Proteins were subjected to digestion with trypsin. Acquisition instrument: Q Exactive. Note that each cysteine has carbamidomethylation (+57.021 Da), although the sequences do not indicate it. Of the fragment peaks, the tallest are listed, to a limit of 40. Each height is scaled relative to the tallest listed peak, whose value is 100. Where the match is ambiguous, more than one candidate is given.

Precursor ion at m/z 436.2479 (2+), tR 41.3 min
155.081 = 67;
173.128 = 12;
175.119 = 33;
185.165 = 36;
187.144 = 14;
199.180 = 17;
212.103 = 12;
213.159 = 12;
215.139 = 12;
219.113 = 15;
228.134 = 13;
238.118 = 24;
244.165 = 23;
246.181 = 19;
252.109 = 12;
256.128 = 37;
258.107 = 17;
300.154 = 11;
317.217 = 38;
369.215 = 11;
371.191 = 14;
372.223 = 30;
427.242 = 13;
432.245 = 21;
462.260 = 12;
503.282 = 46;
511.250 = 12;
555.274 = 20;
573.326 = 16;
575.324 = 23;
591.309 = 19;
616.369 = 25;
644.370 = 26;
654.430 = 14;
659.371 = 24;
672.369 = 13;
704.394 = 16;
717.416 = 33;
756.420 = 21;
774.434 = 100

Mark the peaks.
* 246.181 = y2 +VK
* 317.217 = y3 +A
* 432.245 = y4 +D
* 503.282 = y5 +A
* 616.369 = y6 +I
* 717.416 = y7 +T
* 774.434 = y8 +G
* 155.081 = b2 +PG
* 256.128 = b3 +T
* 369.215 = b4 +I
* 555.274 = b6 +AD
* 756.420 = y8-H2O
* 238.118 = b3-H2O
* 228.134 = a3
* 427.242 = precursor-H2O²⁺
* 187.144 = int. TI-CO
* 215.139 = int. TI
* 258.107 = int. ADA
* 300.154 = int. IAD
* 371.191 = int. IADA

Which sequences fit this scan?
PGTIADAVK
ID confidence: confident, 99%